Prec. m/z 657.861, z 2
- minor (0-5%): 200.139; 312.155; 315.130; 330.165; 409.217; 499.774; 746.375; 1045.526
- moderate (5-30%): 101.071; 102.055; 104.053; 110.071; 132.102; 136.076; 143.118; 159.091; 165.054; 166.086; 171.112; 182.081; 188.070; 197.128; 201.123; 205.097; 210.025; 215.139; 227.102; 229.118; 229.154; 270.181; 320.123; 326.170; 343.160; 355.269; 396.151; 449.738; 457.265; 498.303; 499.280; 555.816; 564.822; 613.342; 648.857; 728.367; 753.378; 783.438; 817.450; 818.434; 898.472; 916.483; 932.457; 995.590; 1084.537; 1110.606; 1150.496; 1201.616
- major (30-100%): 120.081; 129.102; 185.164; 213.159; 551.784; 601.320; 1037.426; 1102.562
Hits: {"LVGLDARKAADW": "high"}
PTMs: none | Molecular formula: C59H95N17O17 | Explained intensity: 49% | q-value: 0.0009 | Taxon: Homo sapiens | Order not shown by the fragments: A6-A10
What each peak is:
205.097: y1+
320.123: y2+
409.217: y7++
932.457: y8+
1045.526: y9+
1102.562: y10+
551.784: y10++
1201.616: y11+
601.320: y11++
213.159: b2+
270.181: b3+
995.590: b10+
498.303: b10++
555.816: b11++
1084.537: y10-H2O+
185.164: a2+
648.857: precursor-H2O++
143.118: internal GL-CO
171.112: internal GL
200.139: internal KA
201.123: internal LD-CO
229.118: internal LD
159.091: imm W

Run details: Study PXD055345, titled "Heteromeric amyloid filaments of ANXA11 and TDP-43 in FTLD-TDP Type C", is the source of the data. Organism(s): Homo sapiens. Experimental condition: material: prefrontal cortex, sarkosyl-insoluble filament extract; clinical group: FTLD-TDP type C; extract: sarkosyl-insoluble, chymotrypsin digest; fraction: 1. The peptides come from proteins digested with chymotrypsin. The mass spectrometer used was Q Exactive Plus, with HCD as the fragmentation method.